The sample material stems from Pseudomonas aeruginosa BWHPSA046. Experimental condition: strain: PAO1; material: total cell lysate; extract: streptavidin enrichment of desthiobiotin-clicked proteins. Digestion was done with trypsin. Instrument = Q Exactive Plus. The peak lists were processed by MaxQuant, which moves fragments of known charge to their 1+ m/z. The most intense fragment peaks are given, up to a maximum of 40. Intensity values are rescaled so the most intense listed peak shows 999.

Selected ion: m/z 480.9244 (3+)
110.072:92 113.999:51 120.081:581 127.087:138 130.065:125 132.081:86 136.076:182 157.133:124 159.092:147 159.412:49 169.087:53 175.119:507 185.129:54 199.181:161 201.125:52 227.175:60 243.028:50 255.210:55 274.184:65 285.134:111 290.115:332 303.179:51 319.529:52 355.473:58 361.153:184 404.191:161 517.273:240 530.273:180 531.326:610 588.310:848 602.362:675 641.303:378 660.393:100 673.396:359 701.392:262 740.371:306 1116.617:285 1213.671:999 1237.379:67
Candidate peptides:
1. FHIDQVLALNDR (confidence 99%)
Modified residues: none
Elemental formula: C64H101N19O19
Precursor error: -0.5 ppm
Share of listed intensity explained: 39%
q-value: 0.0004
Protein's organism: Pseudomonas aeruginosa
Precursor neutral mass: 1439.751 Da
Residues the ladder does not order: F1-H2, I3-Q5, N10-D11
Peak identities:
110.072 92 immonium H
113.999 51 none
120.081 581 immonium F
127.087 138 none
130.065 125 none
132.081 86 none
136.076 182 none
157.133 124 none
159.092 147 none
159.412 49 none
169.087 53 none
175.119 507 y1
185.129 54 none
199.181 161 none
201.125 52 none
227.175 60 none
243.028 50 none
255.210 55 none
274.184 65 none
285.134 111 b2
290.115 332 none
303.179 51 none
319.529 52 none
355.473 58 none
361.153 184 none
404.191 161 y3
517.273 240 y4
530.273 180 none
531.326 610 none
588.310 848 y5
602.362 675 none
641.303 378 b5
660.393 100 none
673.396 359 none
701.392 262 y6
740.371 306 b6
1116.617 285 none
1213.671 999 none
1237.379 67 none